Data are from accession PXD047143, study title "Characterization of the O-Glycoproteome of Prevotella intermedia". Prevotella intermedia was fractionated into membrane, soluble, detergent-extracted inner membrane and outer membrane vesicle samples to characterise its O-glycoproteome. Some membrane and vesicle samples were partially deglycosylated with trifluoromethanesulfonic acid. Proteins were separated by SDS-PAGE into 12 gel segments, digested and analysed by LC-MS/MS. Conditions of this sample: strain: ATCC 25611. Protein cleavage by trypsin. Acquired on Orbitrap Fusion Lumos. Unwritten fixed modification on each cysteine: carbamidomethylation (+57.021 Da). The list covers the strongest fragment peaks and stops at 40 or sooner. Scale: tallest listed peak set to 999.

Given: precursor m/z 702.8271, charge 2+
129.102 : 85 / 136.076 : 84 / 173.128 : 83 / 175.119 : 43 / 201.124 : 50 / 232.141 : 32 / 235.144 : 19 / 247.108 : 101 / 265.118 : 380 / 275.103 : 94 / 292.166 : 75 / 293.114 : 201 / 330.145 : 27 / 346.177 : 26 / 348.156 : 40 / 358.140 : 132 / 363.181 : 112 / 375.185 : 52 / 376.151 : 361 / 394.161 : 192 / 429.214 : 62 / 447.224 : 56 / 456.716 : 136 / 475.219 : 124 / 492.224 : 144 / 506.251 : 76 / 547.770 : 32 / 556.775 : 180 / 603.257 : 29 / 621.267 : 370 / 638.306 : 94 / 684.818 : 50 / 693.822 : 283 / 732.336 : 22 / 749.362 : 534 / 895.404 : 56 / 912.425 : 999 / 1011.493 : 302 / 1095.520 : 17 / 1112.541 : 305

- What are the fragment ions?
  175.119: y1+; 232.141: y2+; 363.181: y3+; 492.224: y4+; 621.267: y5+; 749.362: y6+; 375.185: y6++; 912.425: y7+; 456.716: y7++; 1011.493: y8+; 506.251: y8++; 1112.541: y9+; 556.775: y9++; 638.306: y10++; 293.114: b2+; 394.161: b3+; 603.257: y5-H2O+; 732.336: y6-NH3+; 1095.520: y9-NH3+; 547.770: y9-H2O++; 275.103: b2-H2O+; 376.151: b3-H2O+; 475.219: b4-H2O+; 265.118: a2+; 693.822: precursor-H2O++; 173.128: internal-TV-CO; 201.124: internal-TV; 292.166: internal-YK; 136.076: Imm-Y

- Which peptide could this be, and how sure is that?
  EYTVYKEEMGR
Conf.: secure, 99%

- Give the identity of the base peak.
  That peak, m/z 912.425, is y7+: the last 7 residues (YKEEMGR), charge 1+.

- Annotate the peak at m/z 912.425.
  The m/z 912.425 peak is y7+, meaning the last 7 residues (YKEEMGR), charge 1+.